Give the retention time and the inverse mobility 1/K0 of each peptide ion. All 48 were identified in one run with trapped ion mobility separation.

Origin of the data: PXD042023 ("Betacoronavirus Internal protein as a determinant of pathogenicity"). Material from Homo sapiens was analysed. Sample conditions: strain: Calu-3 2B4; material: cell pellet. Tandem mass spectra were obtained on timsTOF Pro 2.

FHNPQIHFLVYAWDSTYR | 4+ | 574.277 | 43.2 min | 0.832
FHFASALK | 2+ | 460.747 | 23.3 min | 0.824
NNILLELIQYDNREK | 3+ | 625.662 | 43.5 min | 0.932
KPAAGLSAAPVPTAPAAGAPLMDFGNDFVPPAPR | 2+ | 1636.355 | 48.3 min | 1.512
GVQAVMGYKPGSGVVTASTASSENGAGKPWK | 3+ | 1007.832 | 32.1 min | 1.244
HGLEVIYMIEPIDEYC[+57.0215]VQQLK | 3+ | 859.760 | 49.5 min | 1.076
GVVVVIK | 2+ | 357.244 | 23.7 min | 0.723
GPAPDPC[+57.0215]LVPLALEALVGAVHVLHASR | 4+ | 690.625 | 57.0 min | 0.958
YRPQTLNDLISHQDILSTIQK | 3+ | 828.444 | 42.5 min | 0.975
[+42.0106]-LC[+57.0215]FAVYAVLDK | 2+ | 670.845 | 42.9 min | 0.982
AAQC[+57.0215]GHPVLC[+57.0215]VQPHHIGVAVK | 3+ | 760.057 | 23.9 min | 0.991
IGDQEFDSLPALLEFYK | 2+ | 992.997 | 54.0 min | 1.177
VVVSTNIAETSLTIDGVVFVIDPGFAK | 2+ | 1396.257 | 56.7 min | 1.465
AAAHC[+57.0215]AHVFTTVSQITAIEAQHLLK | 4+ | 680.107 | 41.3 min | 0.973
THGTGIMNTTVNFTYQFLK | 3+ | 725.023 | 45.3 min | 0.910
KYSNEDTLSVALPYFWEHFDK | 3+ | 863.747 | 48.1 min | 1.098
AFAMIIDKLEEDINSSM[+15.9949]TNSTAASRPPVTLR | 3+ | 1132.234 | 47.6 min | 1.199
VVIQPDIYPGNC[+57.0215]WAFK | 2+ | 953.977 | 45.5 min | 1.144
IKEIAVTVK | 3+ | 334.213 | 18.9 min | 0.711
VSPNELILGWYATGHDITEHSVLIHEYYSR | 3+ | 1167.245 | 49.8 min | 1.231
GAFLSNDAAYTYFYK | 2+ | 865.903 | 43.6 min | 1.145
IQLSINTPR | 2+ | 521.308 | 29.3 min | 0.879
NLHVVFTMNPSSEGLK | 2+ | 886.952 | 37.4 min | 1.101
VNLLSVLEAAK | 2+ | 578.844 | 48.0 min | 0.930
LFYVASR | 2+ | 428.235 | 25.9 min | 0.787
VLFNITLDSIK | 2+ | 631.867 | 46.8 min | 0.981
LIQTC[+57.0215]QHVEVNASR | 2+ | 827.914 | 18.5 min | 1.063
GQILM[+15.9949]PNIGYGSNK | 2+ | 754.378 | 31.0 min | 0.978
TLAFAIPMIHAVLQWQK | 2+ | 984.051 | 52.9 min | 1.225
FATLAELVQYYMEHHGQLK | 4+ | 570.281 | 50.7 min | 0.836
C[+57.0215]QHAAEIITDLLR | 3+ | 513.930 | 41.4 min | 0.804
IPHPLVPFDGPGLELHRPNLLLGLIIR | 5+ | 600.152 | 51.4 min | 0.927
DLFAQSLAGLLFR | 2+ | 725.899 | 57.4 min | 0.986
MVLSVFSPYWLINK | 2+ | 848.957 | 54.1 min | 1.093
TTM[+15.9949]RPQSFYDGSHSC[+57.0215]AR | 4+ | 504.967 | 13.7 min | 0.844
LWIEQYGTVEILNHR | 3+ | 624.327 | 43.4 min | 0.910
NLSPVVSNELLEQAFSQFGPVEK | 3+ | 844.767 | 53.6 min | 1.043
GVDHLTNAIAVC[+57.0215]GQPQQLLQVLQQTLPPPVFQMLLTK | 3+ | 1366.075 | 58.5 min | 1.250
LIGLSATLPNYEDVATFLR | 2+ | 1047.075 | 53.7 min | 1.215
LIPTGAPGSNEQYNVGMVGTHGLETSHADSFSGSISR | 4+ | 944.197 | 38.4 min | 1.097
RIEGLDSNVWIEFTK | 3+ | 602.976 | 43.9 min | 0.875
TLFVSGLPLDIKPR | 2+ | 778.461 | 44.1 min | 1.140
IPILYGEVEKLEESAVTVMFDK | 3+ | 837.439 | 56.5 min | 1.074
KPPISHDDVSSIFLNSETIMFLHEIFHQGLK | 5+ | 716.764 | 53.0 min | 0.962
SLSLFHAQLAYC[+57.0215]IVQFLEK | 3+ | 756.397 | 54.8 min | 1.000
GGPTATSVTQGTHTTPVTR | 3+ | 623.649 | 18.3 min | 0.878
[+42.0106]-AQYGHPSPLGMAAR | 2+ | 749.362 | 30.2 min | 1.031
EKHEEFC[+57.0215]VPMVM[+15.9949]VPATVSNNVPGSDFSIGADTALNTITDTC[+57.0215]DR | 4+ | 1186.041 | 50.1 min | 1.084